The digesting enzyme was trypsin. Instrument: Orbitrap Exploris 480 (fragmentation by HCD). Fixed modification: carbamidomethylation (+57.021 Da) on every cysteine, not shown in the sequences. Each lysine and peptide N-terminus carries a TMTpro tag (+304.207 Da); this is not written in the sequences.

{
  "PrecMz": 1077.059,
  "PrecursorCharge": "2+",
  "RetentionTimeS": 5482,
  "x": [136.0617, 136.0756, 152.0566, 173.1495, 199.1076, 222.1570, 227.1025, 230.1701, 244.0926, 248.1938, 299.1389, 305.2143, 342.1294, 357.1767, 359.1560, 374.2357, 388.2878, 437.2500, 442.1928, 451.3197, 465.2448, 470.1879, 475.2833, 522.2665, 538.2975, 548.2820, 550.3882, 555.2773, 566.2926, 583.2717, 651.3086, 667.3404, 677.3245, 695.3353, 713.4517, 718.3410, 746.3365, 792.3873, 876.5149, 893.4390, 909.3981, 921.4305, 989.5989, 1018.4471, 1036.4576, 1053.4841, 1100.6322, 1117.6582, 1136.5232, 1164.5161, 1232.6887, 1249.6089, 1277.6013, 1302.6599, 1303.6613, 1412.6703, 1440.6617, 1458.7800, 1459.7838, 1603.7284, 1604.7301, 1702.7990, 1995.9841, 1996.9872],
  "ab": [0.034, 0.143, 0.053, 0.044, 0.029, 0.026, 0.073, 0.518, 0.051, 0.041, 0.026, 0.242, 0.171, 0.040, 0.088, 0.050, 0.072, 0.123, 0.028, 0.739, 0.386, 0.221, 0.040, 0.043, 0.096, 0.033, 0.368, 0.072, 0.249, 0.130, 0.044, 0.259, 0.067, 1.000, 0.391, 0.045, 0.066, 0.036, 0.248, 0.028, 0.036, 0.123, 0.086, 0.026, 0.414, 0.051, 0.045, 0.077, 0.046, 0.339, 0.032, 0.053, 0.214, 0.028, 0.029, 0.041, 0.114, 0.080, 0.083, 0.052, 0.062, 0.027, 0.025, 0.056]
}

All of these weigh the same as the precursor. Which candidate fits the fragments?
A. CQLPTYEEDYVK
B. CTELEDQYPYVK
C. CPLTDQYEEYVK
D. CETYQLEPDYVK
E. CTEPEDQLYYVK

E
For the b and y ions, the match counts are 8 for A, 10 for B, 7 for C, 9 for D and 19 for E.

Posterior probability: 0.99
Peak annotations: 136.0756 = immonium Y | 199.1076 = internal EP-CO | 227.1025 = internal EP | 244.0926 = internal DQ | 305.2143 = whole tag | 342.1294 = internal PED | 357.1767 = internal DQL | 437.2500 = a1 | 451.3197 = y1 | 465.2448 = b1 | 470.1879 = internal PEDQ | 538.2975 = a2 | 548.2820 = b2-H2O | 550.3882 = y2 | 566.2926 = b2 | 583.2717 = internal PEDQL | 667.3404 = a3 | 677.3245 = b3-H2O | 695.3353 = b3 | 713.4517 = y3 | 746.3365 = internal PEDQLY | 792.3873 = b4 | 876.5149 = y4 | 893.4390 = a5 | 921.4305 = b5 | 989.5989 = y5 | 1018.4471 = b6-H2O | 1036.4576 = b6 | 1100.6322 = y6-NH3 | 1117.6582 = y6 | 1136.5232 = a7 | 1164.5161 = b7 | 1232.6887 = y7 | 1249.6089 = a8 | 1277.6013 = b8 | 1412.6703 = a9 | 1440.6617 = b9 | 1458.7800 = y9 | 1459.7838 = y9 13C | 1603.7284 = b10 | 1604.7301 = b10 13C | 1702.7990 = b11